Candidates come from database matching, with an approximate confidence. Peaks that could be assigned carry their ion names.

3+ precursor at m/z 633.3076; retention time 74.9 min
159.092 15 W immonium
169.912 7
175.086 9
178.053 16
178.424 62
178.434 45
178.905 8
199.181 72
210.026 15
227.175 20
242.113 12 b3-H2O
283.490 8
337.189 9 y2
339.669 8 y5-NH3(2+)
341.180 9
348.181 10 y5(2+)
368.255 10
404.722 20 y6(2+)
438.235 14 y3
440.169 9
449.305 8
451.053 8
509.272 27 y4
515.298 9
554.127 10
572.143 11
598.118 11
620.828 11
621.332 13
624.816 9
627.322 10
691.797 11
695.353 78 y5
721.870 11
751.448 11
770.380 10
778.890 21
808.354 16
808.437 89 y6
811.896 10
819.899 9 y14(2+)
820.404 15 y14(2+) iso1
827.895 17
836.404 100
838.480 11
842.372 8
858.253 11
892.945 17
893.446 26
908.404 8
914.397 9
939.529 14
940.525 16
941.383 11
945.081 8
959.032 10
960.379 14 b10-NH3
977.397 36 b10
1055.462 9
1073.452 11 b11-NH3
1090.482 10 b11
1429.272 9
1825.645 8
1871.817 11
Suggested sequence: ASTPNGYDNGIIWATW[Trp->Kynurenin]K
ID confidence: 0.35
Other possibilities: none
Measured neutral mass: 1896.901 Da

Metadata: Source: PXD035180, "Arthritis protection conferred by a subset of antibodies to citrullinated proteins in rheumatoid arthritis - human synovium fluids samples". Sample: Homo sapiens. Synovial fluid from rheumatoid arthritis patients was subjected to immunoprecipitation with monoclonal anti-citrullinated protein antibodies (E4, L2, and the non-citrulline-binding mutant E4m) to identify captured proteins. Experimental condition: material: synovial fluid, immunoprecipitated; clinical group: rheumatoid arthritis. Proteins were digested with trypsin. Instrument: Orbitrap Fusion Lumos; fragmentation: HCD.